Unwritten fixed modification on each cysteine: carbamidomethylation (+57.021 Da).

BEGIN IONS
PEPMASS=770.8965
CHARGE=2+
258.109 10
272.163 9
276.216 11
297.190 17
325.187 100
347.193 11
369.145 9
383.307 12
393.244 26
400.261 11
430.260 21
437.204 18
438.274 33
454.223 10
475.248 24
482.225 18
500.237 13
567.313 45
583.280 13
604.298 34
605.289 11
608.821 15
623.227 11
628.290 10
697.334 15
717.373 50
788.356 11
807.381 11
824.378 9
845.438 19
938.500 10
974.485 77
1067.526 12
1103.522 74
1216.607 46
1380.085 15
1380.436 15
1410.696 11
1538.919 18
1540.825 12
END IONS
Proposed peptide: [Delta:H(2)C(2)]-IGQLEEQLEQEAK
How sure: fairly confident, 85%
Not ruled out: -
Modifications: an acetaldehyde adduct on the N-terminus | Monoisotopic mass: 1539.7781 Da | Matched intensity: 63% | Cleavages seen: 8 of 12 | Protein match: Myosin-10 (MYH10, P35580) | Location: 1823-1835 | Organism: Homo sapiens
Labelled peaks:
258.109: internal-EQ
297.190: a3
325.187: b3
347.193: y3
438.274: b4
475.248: y4
500.237: internal-QLEE
567.313: b5
604.298: y5
717.373: y6
807.381: b7-NH3
845.438: y7
974.485: y8
1103.522: y9
1216.607: y10

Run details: Sample: Homo sapiens. The digesting enzyme was trypsin. The mass spectrometer used for acquisition was timsTOF Pro. Note that fragments of known charge are reported as if singly charged.